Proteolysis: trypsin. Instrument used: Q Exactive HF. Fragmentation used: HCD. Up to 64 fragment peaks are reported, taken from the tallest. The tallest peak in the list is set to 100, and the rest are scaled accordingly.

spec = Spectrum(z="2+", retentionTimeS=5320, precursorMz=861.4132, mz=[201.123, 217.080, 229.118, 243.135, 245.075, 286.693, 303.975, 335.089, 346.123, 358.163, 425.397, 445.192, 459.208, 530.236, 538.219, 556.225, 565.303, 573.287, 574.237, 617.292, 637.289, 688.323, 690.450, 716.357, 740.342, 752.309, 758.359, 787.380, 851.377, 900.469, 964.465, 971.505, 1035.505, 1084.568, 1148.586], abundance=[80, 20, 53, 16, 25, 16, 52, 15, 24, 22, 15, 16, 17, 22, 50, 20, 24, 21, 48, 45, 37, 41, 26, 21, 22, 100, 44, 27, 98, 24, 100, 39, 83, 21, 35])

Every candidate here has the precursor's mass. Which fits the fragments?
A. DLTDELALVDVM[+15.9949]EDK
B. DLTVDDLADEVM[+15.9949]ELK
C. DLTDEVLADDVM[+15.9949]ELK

Answer: A

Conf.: high, 99%
Assigned peaks: a2+ (201.12), internal TD (217.08), b2+ (229.12), internal EL (243.14), internal DE (245.08), internal TDE (346.12), internal DEL (358.16), b4+ (445.19), internal LTDE (459.21), y4+ (538.22), b5-H2O+ (556.23), y5-CH4SO+ (573.29), b5+ (574.24), y5+ (637.29), y12-NH3++ (688.32), b7-H2O+ (740.34), y6+ (752.31), b7+ (758.36), y7-CH4SO+ (787.38), y7+ (851.38), y8-CH4SO+ (900.47), y8+ (964.47), y9-CH4SO+ (971.51), y9+ (1035.51), y10+ (1148.59)